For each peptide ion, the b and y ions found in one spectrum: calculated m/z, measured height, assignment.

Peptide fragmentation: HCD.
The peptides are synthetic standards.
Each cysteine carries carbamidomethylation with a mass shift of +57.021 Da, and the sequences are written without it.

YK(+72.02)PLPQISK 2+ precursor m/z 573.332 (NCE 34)
-----
147.113:4.8 y1+
234.145:4.6 y2+
336.192:2.7 b5++
347.229:10.7 y3+
364.187:25.1 b2+
391.742:1.4 y7++
461.239:1.2 b3+
475.287:2.1 y4+
491.800:6.1 y8++
572.340:96.2 y5+
574.324:1.4 b4+
685.424:8.3 y6+
782.477:100.0 y7+
982.593:1.3 y8+
-----

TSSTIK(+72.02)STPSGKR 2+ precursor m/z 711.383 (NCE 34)
-----
175.119:67.2 y1+
189.087:21.5 b2+
544.320:28.4 y5+
645.368:33.9 y6+
732.400:98.3 y7+
932.516:100.0 y8+
1045.600:36.5 y9+
-----

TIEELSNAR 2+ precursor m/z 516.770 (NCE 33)
-----
175.119:9.9 y1+
215.139:18.2 b2+
246.156:2.0 y2+
280.661:0.8 y5++
344.182:3.2 b3+
360.199:3.6 y3+
447.231:19.0 y4+
473.224:1.1 b4+
560.315:18.5 y5+
673.340:0.5 b6+
689.358:22.2 y6+
818.400:100.0 y7+
931.484:1.9 y8+
-----

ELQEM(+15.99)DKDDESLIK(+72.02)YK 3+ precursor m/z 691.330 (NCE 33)
-----
147.113:19.7 y1+
243.134:15.0 b2+
310.176:58.5 y2+
371.193:4.2 b3+
510.292:100.0 y3+
623.376:83.9 y4+
655.846:7.3 y10++
713.359:8.5 y11++
736.460:33.4 y5+
786.877:11.9 y12++
823.492:48.6 y6+
851.398:7.6 y13++
915.427:5.9 y14++
952.535:13.7 y7+
971.969:3.3 y15++
1067.562:12.3 y8+
1120.446:4.1 b9+
1182.589:12.3 y9+
1310.684:4.2 y10+
1425.711:4.0 y11+
-----

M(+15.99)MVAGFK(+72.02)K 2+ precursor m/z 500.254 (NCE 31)
-----
147.113:22.5 y1+
276.163:3.1 y4++
279.083:41.3 b2+
311.682:0.1 y5++
347.229:34.0 y2+
361.216:4.6 y6++
378.152:42.3 b3+
427.201:0.8 b7++
449.189:1.2 b4+
494.297:10.0 y3+
506.210:5.4 b5+
551.319:39.9 y4+
622.356:100.0 y5+
653.279:1.4 b6+
721.424:67.5 y6+
852.465:16.2 y7+
853.395:0.8 b7+
-----

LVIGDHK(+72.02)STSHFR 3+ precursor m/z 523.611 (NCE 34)
-----
175.119:13.7 y1+
213.160:28.3 b2+
230.127:0.6 y3++
322.187:8.2 y2+
459.246:7.9 y3+
467.741:3.5 y7++
536.270:44.6 y8++
546.278:11.4 y4+
593.784:10.6 y9++
622.294:53.0 y10++
624.323:4.1 b11++
647.326:13.1 y5+
678.836:100.0 y11++
728.371:21.9 y12++
734.358:59.4 y6+
934.474:42.8 y7+
1071.533:4.7 y8+
1186.560:1.9 y9+
1243.581:6.4 y10+
-----

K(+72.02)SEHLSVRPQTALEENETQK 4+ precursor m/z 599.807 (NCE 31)
-----
147.113:33.5 y1+
209.103:2.0 b3++
252.129:0.3 b6+++
275.171:8.7 y2+
277.632:5.7 b4++
288.155:7.3 b2+
374.677:4.0 y6++
376.219:27.7 y3+
377.690:0.7 b6++
412.223:16.6 b10+++
445.905:24.3 b11+++
469.584:5.2 b12+++
505.262:18.0 y4+
507.279:2.7 b13+++
548.285:1.3 y14+++
554.257:38.6 b4+
577.295:7.6 y15+++
581.783:21.6 y10++
617.831:18.5 b10++
619.305:30.1 y5+
660.676:2.4 y17+++
667.341:10.2 b5+
668.354:28.1 b11++
703.691:0.5 y18+++
703.873:100.0 b12++
732.701:6.1 y19+++
748.347:38.8 y6+
754.373:0.7 b6+
760.415:52.4 b13++
821.923:5.7 y14++
824.936:18.2 b14++
853.441:2.1 b7+
865.439:13.6 y15++
877.390:30.9 y7+
889.458:13.2 b15++
921.981:3.1 y16++
946.479:2.2 b16++
990.474:5.5 y8+
1009.543:2.0 b8+
1061.511:2.8 y9+
1061.524:2.8 b18++
-----

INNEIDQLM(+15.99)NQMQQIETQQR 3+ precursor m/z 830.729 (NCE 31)
-----
175.119:100.0 y1+
228.134:49.9 b2+
303.178:32.4 y2+
331.167:41.2 y5++
342.177:27.5 b3+
431.236:13.0 y3+
471.220:56.2 b4+
532.284:74.5 y4+
581.288:2.5 y9++
584.304:20.1 b5+
661.326:97.9 y5+
699.331:22.5 b6+
702.338:0.9 y11++
774.410:60.5 y6+
827.389:22.0 b7+
902.469:42.9 y7+
940.473:11.3 b8+
1010.483:0.9 y16++
1030.528:61.9 y8+
1087.509:2.3 b9+
1161.568:35.9 y9+
1289.627:14.3 y10+
1403.670:2.7 y11+
1460.651:4.8 b12+
-----

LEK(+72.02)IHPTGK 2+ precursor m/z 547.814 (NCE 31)
-----
147.113:30.7 y1+
204.134:16.4 y2+
243.134:34.4 b2+
305.182:9.1 y3+
347.200:3.6 b5++
395.727:0.8 b6++
402.235:100.0 y4+
426.751:27.9 y7++
443.250:52.7 b3+
491.272:25.0 y8++
539.294:38.9 y5+
556.334:8.5 b4+
652.378:26.1 y6+
693.393:34.6 b5+
790.446:0.4 b6+
852.494:65.4 y7+
948.515:0.5 b8+
981.536:19.9 y8+
-----

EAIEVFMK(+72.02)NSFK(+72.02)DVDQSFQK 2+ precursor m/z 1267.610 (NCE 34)
-----
147.113:15.8 y1+
201.087:100.0 b2+
275.171:34.0 y2+
314.171:60.3 b3+
422.240:41.3 y3+
443.214:73.6 b4+
509.272:60.0 y4+
542.282:45.6 b5+
637.330:69.7 y5+
752.357:44.1 y6+
851.426:46.0 y7+
966.453:48.1 y8+
1166.569:43.3 y9+
1167.570:33.7 y18++
1313.637:22.4 y10+
1400.669:37.9 y11+
1514.712:28.9 y12+
1714.828:28.0 y13+
-----

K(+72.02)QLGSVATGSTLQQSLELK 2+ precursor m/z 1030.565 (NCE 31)
-----
147.113:21.3 y1+
260.197:24.7 y2+
329.182:100.0 b2+
389.239:7.9 y3+
442.266:51.4 b3+
499.287:9.7 b4+
502.324:14.2 y4+
530.306:1.0 y9++
586.320:9.6 b5+
589.356:14.4 y5+
608.333:2.4 b12++
685.388:11.1 b6+
717.414:7.9 y6+
737.909:1.6 y14++
756.425:5.0 b7+
781.425:6.0 y15++
836.449:11.0 b16++
845.473:8.0 y7+
857.473:6.2 b8+
866.478:1.8 y17++
914.494:4.0 b9+
958.557:5.0 y8+
1001.526:3.2 b10+
1059.604:10.8 y9+
1146.636:11.6 y10+
1203.658:30.0 y11+
1304.706:35.6 y12+
1343.717:4.0 b13+
1375.743:59.7 y13+
1471.775:1.5 b14+
1474.811:15.4 y14+
1561.843:6.3 y15+
1618.865:19.3 y16+
1671.891:2.7 b16+
1731.949:22.9 y17+
-----

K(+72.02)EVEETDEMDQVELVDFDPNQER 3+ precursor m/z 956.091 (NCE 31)
-----
175.119:22.0 y1+
304.162:3.3 y2+
322.162:2.9 y5++
330.166:2.6 b2+
432.220:1.9 y3+
516.722:2.3 b8++
546.263:3.1 y4+
558.277:6.8 b4+
582.242:4.3 b9++
639.756:3.6 b10++
643.316:100.0 y5+
687.320:14.6 b5+
753.319:23.7 b12++
758.343:12.9 y6+
788.367:12.5 b6+
817.841:2.6 b13++
852.397:0.6 y14++
903.394:10.7 b7+
905.411:12.6 y7+
1020.438:38.9 y8+
1032.437:21.5 b8+
1119.506:28.0 y9+
1163.477:1.8 b9+
1232.591:5.5 y10+
1278.504:4.7 b10+
1361.633:5.7 y11+
1406.563:13.2 b11+
1505.631:2.3 b12+
1634.674:3.4 b13+
-----